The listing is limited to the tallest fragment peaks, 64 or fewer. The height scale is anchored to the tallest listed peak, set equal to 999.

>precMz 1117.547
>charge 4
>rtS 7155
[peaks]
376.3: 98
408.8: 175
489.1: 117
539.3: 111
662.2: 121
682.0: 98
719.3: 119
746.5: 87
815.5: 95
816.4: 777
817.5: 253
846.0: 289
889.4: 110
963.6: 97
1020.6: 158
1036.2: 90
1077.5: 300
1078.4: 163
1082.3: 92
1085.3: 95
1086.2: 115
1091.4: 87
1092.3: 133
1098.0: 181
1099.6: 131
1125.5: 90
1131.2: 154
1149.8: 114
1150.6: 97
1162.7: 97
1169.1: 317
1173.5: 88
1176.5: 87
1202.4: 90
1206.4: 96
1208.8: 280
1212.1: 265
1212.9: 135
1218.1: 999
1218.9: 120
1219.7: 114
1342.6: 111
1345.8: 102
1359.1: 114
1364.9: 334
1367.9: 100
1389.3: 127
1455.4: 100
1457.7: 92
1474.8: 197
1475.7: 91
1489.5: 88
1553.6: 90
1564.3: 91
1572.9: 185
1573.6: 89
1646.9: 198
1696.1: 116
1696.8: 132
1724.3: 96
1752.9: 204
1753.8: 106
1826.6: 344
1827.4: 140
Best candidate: HRIELTVDGNQVEAQSPNPASTSADTNDPVFVGGFPDDLK(+229.16) (confidence 90%)
Mods: a TMT 6/10/11-plex tag on K40
Chemical formula: C190[13C]4H301N52[15N]O68
Theoretical neutral mass: 4466.1829 Da
Explained intensity: 60%
Bond coverage: 14 of 39
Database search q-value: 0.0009
Organism: Homo sapiens
Precursor neutral mass: 4466.159 Da
Stretches of unproven order: H1-V12, A14-Q15, P17-T22, S23-V30
Fragment assignments:
1218.1	b35+++
816.4	y5
1826.6	b35++
1364.9	b39+++
1169.1	b34+++
1077.5	y8
846.0	b15++
817.5	y5 isotope
1474.8	b28++ or b13-NH3
1572.9	b30++
1098.0	b31+++
408.8	y5++
1078.4	y8 isotope
1020.6	y7
1131.2	b32+++
1389.3	y25++
719.3	y4
489.1	y2
1696.1	b32++
539.3	y8++
889.4	b16++
1345.8	y24++
682.0	b12++
376.3	y1
963.6	y6
1553.6	y28++
1173.5	b22++
746.5	b13++
1176.5	y9

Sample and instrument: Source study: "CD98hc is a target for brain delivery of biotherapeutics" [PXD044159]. Material from Homo sapiens was analysed. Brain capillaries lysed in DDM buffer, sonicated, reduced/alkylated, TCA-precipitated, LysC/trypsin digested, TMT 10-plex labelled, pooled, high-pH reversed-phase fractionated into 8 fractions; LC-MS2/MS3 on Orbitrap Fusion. For digestion, trypsin was used. Mass spectrometer: Orbitrap Fusion. Fragmentation method: CID. Expect fragment mass errors of up to 0.5 m/z.